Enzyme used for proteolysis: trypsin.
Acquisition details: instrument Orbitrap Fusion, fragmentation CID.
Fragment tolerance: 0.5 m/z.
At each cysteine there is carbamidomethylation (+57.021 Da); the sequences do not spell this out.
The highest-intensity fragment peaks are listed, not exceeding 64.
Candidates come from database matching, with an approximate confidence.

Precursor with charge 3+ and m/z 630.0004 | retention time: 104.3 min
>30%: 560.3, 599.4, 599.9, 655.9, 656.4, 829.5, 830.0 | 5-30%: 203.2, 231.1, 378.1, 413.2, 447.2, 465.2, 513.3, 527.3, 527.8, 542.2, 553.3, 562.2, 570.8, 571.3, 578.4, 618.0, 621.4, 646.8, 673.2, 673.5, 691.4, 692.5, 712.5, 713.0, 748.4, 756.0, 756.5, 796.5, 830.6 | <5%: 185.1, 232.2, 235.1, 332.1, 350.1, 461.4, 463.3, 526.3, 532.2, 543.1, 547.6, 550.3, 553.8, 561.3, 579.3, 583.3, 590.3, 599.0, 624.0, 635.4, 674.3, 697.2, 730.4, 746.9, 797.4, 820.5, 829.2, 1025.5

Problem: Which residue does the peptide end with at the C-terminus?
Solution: Arginine, i.e. R.

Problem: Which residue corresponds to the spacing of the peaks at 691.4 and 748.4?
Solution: The gap amounts to 57.0; the matching residue is glycine (G) at residue mass 57.0.

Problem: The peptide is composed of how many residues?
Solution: 17 amino acid residues.

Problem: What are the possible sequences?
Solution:
  TEFSIIGSPLAHEAFLR	very strong

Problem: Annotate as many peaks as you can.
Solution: 203.2 a2, 231.1 b2, 350.1 a3, 378.1 b3, 447.2 b4-H2O, 465.2 b4, 527.3 y9++, 553.3 y15+++, 560.3 b5-H2O, 561.3 b5-H2O iso1, 570.8 y10++, 578.4 b5, 579.3 b5 iso1, 599.4 y11++, 635.4 y5, 655.9 y12++, 691.4 b6, 692.5 b6 iso1, 712.5 y13++, 730.4 b7-H2O, 748.4 b7, 756.0 y14++, 829.5 y15++

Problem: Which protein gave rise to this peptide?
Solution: Prolycopene isomerase (crtISO, A0A2D2AH26), residues 541 to 557.

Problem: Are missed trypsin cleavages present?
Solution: It has none.

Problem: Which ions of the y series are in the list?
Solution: y5, y9, y10, y11, y12, y13, y14 and y15.